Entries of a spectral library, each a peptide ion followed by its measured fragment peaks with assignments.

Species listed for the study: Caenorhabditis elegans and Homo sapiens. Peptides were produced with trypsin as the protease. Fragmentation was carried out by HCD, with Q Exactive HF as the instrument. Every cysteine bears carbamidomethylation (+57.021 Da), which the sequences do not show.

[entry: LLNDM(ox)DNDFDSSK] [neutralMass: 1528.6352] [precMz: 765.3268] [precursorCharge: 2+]
"mass/charge","Intensity","Annotation"
"110.072","14",""
"112.051","9",""
"120.082","9","imm F"
"129.103","26","y(1)-H2O"
"130.087","14","y(1)-NH3"
"136.062","12",""
"136.075","7",""
"147.113","27","y(1)"
"152.057","12",""
"175.119","10",""
"180.102","8",""
"199.181","100","a(2)"
"202.083","7","ND-CO internal"
"227.175","39","b(2)"
"228.134","11","LN internal"
"230.077","11","ND internal"
"234.145","18","y(2)"
"244.166","9",""
"261.126","7",""
"312.049","7",""
"321.177","34","y(3)"
"341.217","8","b(3)"
"343.161","8","LND internal"
"407.155","7",""
"436.204","21","y(4)"
"443.093","7",""
"492.249","5",""
"583.272","22","y(5)"
"698.305","13","y(6)"
"812.340","18","y(7)"
"842.505","6",""
"927.370","23","y(8)"
"1010.408","8","y(9)-CH4SO"
"1074.410","10","y(9)"
"1125.441","14",""
"1189.435","10","y(10)"
"1222.442","7",""
"1239.483","19","y(11)-CH4SO"
"1286.444","7","y(11)-NH3"
"1303.463","18","y(11)"
Certainty: 99%

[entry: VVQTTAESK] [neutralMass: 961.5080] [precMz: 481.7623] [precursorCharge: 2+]
"mass/charge","Intensity","Annotation"
"70.066","11",""
"72.081","82","imm V"
"84.045","15","imm E-H2O"
"84.081","17","imm K-NH3"
"86.097","26",""
"101.071","25","imm Q"
"102.056","19","imm E"
"110.072","57",""
"113.071","9",""
"128.082","25",""
"129.102","25","y(1)-H2O"
"130.087","13","y(1)-NH3"
"131.082","23",""
"141.066","12",""
"143.118","8",""
"145.061","10",""
"147.113","21","y(1)"
"158.093","11",""
"159.077","28",""
"171.149","100","a(2)"
"175.119","37",""
"185.092","8",""
"187.071","18",""
"198.088","15",""
"199.144","25","b(2)"
"228.134","9","VQ internal"
"234.145","32","y(2)"
"246.156","13",""
"345.177","9","y(3)-H2O"
"345.225","12",""
"373.688","19","y(7)-H2O^2"
"425.215","11",""
"434.224","11","y(4)"
"535.273","12","y(5)"
"561.301","8",""
"618.322","42",""
"636.320","19","y(6)"
"747.357","26","y(7)-NH3"
"764.379","18","y(7)"
"804.386","24",""
Certainty: 99%

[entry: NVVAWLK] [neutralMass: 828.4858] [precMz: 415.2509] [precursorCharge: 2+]
"mass/charge","Intensity","Annotation"
"70.066","8",""
"72.081","28","imm V"
"84.045","3",""
"84.081","7","imm K-NH3"
"86.097","100","imm L/I"
"88.040","5",""
"102.055","3",""
"110.072","5",""
"120.081","5",""
"127.086","3",""
"128.082","2",""
"129.102","8","y(1)-H2O"
"130.086","5","y(1)-NH3"
"141.102","3",""
"143.118","3",""
"147.113","8","y(1)"
"159.092","4","imm W"
"169.097","4",""
"173.128","5",""
"175.071","4",""
"175.119","5",""
"185.056","7",""
"185.165","3",""
"186.124","11","a(2)"
"187.108","3",""
"201.123","6",""
"203.066","17",""
"214.119","2","b(2)"
"215.103","11",""
"260.197","3","y(2)"
"270.145","9",""
"284.124","10",""
"288.156","4",""
"298.140","33",""
"302.134","4",""
"316.150","5",""
"357.191","3","VAW internal"
"442.276","2",""
"517.316","3","y(4)"
"616.383","3","y(5)"
Certainty: 90%

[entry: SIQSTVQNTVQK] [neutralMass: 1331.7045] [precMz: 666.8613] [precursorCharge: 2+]
"mass/charge","Intensity","Annotation"
"101.071","23","imm Q"
"102.055","7",""
"110.072","10",""
"120.081","100",""
"127.087","6",""
"129.103","18","y(1)-H2O"
"130.086","10","y(1)-NH3"
"136.076","10",""
"147.113","22","y(1)"
"155.082","13",""
"173.129","48","a(2)"
"175.119","16",""
"176.107","34",""
"201.123","41","b(2)"
"207.112","7",""
"216.098","7",""
"218.150","7",""
"221.129","49",""
"227.176","6",""
"228.134","6",""
"229.118","6",""
"231.114","17",""
"249.123","17",""
"258.143","6","y(2)-NH3"
"275.172","6","y(2)"
"329.181","8","b(3)"
"376.221","7",""
"476.248","6",""
"557.795","7","y(10)-H2O^2"
"589.331","13","y(5)"
"657.840","10",""
"717.395","8","y(6)"
"773.453","9",""
"816.453","10","y(7)"
"849.358","10",""
"917.504","6","y(8)"
"936.396","24",""
"1004.539","12","y(9)"
"1083.461","11",""
"1103.564","8",""
Certainty: 99%

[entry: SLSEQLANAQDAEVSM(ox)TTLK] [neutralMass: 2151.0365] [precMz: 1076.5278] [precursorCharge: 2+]
"mass/charge","Intensity","Annotation"
"173.129","56","a(2)"
"199.072","27","SE-H2O internal"
"201.124","57","b(2)"
"217.082","61","SE internal"
"242.150","26","QL internal"
"258.109","32","EQ internal"
"270.145","34","b(3)-H2O"
"288.154","34","b(3)"
"327.130","31","SEQ-H2O internal"
"345.140","99","SEQ internal"
"399.185","34","b(4)-H2O"
"440.215","26",""
"458.224","33","LSEQ internal"
"462.294","31","y(4)"
"509.239","23",""
"527.247","56","b(5)-H2O"
"545.255","50","b(5)"
"609.330","30","y(5)"
"632.364","47","y(6)-CH4SO"
"640.336","33","b(6)-H2O"
"658.341","28","b(6)"
"696.362","100","y(6)"
"760.350","25",""
"795.432","47","y(7)"
"946.501","31",""
"947.511","94",""
"995.511","43","y(9)"
"1046.542","29","y(10)-CH4SO"
"1110.536","57","y(10)"
"1157.585","24",""
"1174.591","31","y(11)-CH4SO"
"1221.577","25","y(11)-NH3"
"1238.599","54","y(11)"
"1245.639","35","y(12)-CH4SO"
"1309.625","59","y(12)"
"1359.677","46","y(13)-CH4SO"
"1423.679","64","y(13)"
"1430.706","64",""
"1494.716","69","y(14)"
"1607.788","26","y(15)"
Certainty: 99%

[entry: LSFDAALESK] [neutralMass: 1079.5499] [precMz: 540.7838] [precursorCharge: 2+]
"mass/charge","Intensity","Annotation"
"84.045","4","imm E-H2O"
"84.081","6","imm K-NH3"
"86.097","100","imm L/I"
"110.072","7",""
"120.081","46","imm F"
"129.102","10","y(1)-H2O"
"130.086","4","y(1)-NH3"
"136.076","13",""
"147.113","11","y(1)"
"155.118","5",""
"173.129","29","a(2)"
"175.119","8",""
"183.112","4","b(2)-H2O"
"185.129","4","AL internal"
"187.071","4","DA internal"
"201.123","20","b(2)"
"207.113","12","SF-CO internal"
"234.145","16","y(2)"
"235.107","7","SF internal"
"244.165","4",""
"258.107","7","DAA internal"
"263.104","8","FD internal"
"265.117","7",""
"282.182","4",""
"334.139","5","FDA internal"
"340.320","6",""
"341.219","7",""
"345.178","10","y(3)-H2O"
"350.135","5","SFD internal"
"363.189","8","y(3)"
"371.193","4","DAAL internal"
"476.270","7","y(4)"
"497.288","7",""
"547.311","7","y(5)"
"603.365","5",""
"618.352","14","y(6)"
"733.374","16","y(7)"
"787.488","5",""
"880.448","12","y(8)"
"967.471","12","y(9)"
Certainty: 99%